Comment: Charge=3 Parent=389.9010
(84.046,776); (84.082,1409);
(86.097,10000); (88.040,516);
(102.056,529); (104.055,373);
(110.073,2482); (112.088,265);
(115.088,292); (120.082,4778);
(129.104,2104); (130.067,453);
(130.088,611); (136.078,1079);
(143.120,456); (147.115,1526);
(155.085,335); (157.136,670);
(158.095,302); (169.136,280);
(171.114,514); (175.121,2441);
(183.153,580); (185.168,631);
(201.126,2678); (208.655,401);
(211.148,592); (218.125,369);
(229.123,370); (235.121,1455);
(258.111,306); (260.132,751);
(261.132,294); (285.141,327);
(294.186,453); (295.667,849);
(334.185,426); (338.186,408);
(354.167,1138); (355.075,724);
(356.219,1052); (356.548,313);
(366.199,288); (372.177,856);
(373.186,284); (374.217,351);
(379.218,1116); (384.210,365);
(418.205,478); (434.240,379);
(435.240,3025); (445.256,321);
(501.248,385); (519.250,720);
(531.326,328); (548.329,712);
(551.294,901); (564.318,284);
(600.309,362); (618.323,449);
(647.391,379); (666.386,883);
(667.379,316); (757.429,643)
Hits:
  TPLVPEDLRK - 0.45
Neutral mass: 1166.681 Da
Ions assigned: {"84.046": "immonium E-H2O", "84.082": "immonium K-NH3", "86.097": "immonium L/I", "88.040": "immonium D", "102.056": "immonium E", "112.088": "immonium R-NH3", "129.104": "y1-H2O+", "130.088": "y1-NH3+", "147.115": "y1+", "171.114": "a2+", "208.655": "y3++", "294.186": "b3-H2O+", "356.219": "y9+++", "379.218": "y6++", "531.326": "y4+", "757.429": "y6+"}

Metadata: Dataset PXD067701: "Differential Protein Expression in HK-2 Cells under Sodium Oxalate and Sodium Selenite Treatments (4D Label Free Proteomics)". Sample species: Homo sapiens. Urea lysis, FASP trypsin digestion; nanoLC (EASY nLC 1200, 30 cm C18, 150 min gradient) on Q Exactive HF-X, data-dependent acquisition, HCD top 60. For digestion, trypsin was used. The data were collected using HCD fragmentation.